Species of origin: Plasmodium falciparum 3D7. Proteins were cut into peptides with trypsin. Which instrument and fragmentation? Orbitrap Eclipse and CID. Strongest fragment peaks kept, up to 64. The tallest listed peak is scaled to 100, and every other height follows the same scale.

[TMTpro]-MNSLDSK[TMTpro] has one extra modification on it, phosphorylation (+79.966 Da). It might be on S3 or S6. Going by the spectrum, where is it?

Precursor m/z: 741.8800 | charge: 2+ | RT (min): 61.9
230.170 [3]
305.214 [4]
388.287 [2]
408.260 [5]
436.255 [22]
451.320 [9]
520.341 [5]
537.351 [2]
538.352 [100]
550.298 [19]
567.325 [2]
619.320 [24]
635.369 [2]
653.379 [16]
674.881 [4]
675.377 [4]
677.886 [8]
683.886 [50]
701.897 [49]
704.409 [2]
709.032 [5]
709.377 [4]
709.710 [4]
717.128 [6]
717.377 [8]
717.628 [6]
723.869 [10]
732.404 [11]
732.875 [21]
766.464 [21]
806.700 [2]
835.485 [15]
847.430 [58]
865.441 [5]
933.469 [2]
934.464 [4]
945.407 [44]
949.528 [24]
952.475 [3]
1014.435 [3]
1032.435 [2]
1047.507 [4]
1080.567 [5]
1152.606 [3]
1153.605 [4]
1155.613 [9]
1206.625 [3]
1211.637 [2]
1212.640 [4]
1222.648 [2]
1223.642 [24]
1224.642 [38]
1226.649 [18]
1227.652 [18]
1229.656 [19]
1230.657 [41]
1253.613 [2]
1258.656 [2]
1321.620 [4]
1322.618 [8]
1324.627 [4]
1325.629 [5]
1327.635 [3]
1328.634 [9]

Site: S3. Peptide: [TMTpro]-MNS[Phospho]LDSK[TMTpro]. S3 accounts for y2+ at 538.352, y4+ at 766.464 and b5+ at 945.407, which S6 cannot do.

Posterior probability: 99%
Annotation: 451.320 y1+ +K[TMTpro]; 538.352 y2+ +S; 653.379 y3+ +D; 766.464 y4+ +L; 933.469 y5+ +S[Phospho]; 1047.507 y6+ +N; 436.255 b1+ +[TMTpro]-M; 550.298 b2+ +N; 945.407 b5+ +S[Phospho]LD; 1032.435 b6+ +S; 520.341 y2-H2O+; 635.369 y3-H2O+; 835.485 y5-H3PO4+; 949.528 y6-H3PO4+; 619.320 b3-H3PO4+; 732.404 b4-H3PO4+; 847.430 b5-H3PO4+; 934.464 b6-H3PO4+; 1014.435 b6-H2O+; 408.260 a1+; 732.875 precursor-H2O++; 305.214 whole tag